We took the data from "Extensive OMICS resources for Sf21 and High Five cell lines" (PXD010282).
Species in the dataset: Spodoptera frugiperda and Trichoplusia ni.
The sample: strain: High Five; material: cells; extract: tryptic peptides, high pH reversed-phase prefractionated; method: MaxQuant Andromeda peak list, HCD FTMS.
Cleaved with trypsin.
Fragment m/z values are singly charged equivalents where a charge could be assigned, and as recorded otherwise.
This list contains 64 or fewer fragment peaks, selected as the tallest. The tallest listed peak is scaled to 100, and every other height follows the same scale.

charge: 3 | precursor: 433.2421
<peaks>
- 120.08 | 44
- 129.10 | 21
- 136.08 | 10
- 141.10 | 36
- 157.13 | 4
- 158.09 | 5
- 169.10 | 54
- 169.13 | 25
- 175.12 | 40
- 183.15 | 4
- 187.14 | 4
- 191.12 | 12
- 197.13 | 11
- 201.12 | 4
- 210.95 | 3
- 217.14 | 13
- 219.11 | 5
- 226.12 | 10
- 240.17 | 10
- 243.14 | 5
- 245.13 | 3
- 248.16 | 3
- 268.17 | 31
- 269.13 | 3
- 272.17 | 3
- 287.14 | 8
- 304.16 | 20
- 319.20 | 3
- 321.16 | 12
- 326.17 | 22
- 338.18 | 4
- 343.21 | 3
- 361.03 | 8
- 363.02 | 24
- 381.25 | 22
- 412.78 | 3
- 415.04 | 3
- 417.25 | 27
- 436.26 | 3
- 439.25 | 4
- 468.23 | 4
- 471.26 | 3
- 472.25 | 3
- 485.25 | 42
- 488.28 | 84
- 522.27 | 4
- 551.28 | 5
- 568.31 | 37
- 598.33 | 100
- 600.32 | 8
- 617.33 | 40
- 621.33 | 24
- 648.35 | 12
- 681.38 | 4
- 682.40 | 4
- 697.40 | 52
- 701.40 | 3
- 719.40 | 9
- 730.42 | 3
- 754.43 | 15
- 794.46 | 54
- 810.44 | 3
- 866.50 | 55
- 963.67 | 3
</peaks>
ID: NKPLDLEALER, 0.99
PTMs: none
Intensity explained: 29%
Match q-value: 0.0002
Precursor neutral mass: 1296.704 Da
Stretches of unproven order: N1-K2, P3-D5
Peak annotations: 158.09 [y1-NH3] | 175.12 [y1] | 226.12 [b2-NH3] | 243.14 [b2] | 287.14 [y2-NH3] | 304.16 [y2] | 326.17 [internal PLD] | 417.25 [y3] | 436.26 [b4-NH3] | 439.25 [internal PLDL] | 471.26 [y4-NH3] | 488.28 [y4] | 551.28 [b5-NH3] | 568.31 [b5] | 617.33 [y5] | 681.38 [b6] | 730.42 [y6] | 810.44 [b7]